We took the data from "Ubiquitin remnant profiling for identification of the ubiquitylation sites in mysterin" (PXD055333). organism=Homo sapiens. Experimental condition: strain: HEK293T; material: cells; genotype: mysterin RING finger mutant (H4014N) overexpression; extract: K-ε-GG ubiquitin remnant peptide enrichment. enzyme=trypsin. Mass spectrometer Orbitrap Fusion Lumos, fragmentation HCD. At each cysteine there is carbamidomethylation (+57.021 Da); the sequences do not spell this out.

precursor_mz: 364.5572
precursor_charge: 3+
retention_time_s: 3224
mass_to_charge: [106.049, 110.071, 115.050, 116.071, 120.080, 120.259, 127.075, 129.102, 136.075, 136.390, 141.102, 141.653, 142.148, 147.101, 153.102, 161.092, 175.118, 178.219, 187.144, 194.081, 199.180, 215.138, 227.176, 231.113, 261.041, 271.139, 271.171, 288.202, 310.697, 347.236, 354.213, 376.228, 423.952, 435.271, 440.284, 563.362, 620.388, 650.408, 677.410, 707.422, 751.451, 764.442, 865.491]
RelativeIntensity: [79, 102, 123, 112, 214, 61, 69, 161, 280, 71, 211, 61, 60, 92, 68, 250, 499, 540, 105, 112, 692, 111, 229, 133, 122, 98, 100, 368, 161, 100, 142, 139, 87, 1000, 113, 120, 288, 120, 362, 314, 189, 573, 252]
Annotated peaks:
mz,ion
175.118,y1 +R
288.202,y2 +L
435.271,y3 +F
677.410,y4 +K[GG]
764.442,y5 +S
865.491,y6 +T
227.176,b2 +IL
199.180,a2
187.144,internal-LT-CO
215.138,internal-LT
120.080,imm F
Best hit: ILTSK[GG]FLR
Conf.: 0.99
Elemental formula: C50H86N14O13 | Calculated monoisotopic mass: 1090.6499 Da | Matched intensity: 48% | Backbone bonds with an ion: 6 of 7 | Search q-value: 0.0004 | Taxon: Homo sapiens | Precursor neutral mass: 1090.650 Da